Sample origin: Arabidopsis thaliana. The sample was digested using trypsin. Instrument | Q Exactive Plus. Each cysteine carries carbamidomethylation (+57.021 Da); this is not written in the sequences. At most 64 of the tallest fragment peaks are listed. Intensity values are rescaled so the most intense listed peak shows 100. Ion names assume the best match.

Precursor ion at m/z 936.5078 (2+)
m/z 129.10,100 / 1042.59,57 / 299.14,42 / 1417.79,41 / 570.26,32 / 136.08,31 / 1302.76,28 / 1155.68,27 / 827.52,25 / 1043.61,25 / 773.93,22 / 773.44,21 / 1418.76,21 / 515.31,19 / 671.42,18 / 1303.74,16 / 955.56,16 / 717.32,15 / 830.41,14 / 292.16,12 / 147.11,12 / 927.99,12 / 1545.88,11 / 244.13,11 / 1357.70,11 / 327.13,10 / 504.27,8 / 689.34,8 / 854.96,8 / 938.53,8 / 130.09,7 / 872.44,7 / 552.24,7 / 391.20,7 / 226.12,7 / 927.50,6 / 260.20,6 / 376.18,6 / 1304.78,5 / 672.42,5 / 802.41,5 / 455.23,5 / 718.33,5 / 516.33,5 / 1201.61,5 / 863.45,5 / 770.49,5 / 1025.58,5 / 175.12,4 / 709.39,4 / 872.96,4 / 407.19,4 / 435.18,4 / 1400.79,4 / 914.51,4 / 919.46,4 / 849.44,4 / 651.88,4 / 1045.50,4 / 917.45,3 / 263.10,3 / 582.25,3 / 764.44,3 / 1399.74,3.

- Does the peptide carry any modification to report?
  No modifications to list.

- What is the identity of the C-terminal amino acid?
  K, that is, lysine.

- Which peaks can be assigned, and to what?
  129.10: y1-H2O
130.09: y1-NH3
136.08: imm Y
147.11: y1
244.13: KD internal
260.20: y2
263.10: DF internal
292.16: YK internal
299.14: a2
327.13: b2
376.18: DFL internal
391.20: KDF internal
407.19: YKD internal
455.23: b3
515.31: y5
552.24: b4-H2O
570.26: b4
651.88: y12++
671.42: y6
709.39: y13++
717.32: b5
764.44: y14-H2O++
770.49: y7
773.44: y14++
802.41: a6
827.52: y8
830.41: b6
854.96: y15++
863.45: b15++
917.45: b7
927.50: prec-H2O++
927.99: prec-NH3++
938.53: y9-NH3
955.56: y9
1025.58: y10-NH3
1042.59: y10
1045.50: b8
1155.68: y11
1201.61: b10
1302.76: y12
1357.70: b11
1399.74: y13-H2O
1417.79: y13
1545.88: y14

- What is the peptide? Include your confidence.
  YYKDFLSQGVRPSALK (firm, 99%)

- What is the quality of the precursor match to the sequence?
  The error is +3.7 ppm, given a calculated m/z of 936.5043.

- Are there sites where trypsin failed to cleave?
  Count: 1. Location: after K3.